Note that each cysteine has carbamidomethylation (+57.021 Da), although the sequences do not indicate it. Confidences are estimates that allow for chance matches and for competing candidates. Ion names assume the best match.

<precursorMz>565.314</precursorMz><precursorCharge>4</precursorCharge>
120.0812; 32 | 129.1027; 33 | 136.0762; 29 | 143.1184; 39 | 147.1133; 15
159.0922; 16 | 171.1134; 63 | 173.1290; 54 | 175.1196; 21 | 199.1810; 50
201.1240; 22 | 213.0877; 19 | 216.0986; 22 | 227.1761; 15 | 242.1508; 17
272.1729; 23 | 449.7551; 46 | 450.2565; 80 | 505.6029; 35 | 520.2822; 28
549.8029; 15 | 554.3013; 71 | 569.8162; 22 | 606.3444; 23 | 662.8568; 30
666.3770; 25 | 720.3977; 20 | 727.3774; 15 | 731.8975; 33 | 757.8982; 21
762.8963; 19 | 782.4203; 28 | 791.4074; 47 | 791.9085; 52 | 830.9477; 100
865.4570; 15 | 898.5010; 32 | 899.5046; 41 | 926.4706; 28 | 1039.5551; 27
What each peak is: y1 = 147.1133, y13 2+ = 666.3770, y14 2+ = 731.8975, y15 2+ = 782.4203, y16 2+ = 830.9477, y16 3+ = 554.3013, b3 = 216.0986, y1-H2O = 129.1027, internal-GAL = 242.1508
Proposed sequence: GASIGLVPTMGALHAGHISLVEK, 0.90
Mods: none; Elemental formula: C100H168N28O29S; Calculated mass: 2257.2253 Da; Neutral mass: 2257.227 Da; Stretches of unproven order: G1-S3, I4-V7, G11-E22

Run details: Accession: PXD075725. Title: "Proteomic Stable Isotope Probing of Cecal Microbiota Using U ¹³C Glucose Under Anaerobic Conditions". Recorded for this sample: organism: mouse cecal microbiota; treatment: 100% U-13C glucose labelling; medium: deoxygenated M9 medium with 0.3 g/L sodium thioglycolate; setting: anaerobic incubation. The proteins underwent trypsin digestion. Note that the data were acquired on Orbitrap Fusion Lumos with HCD fragmentation.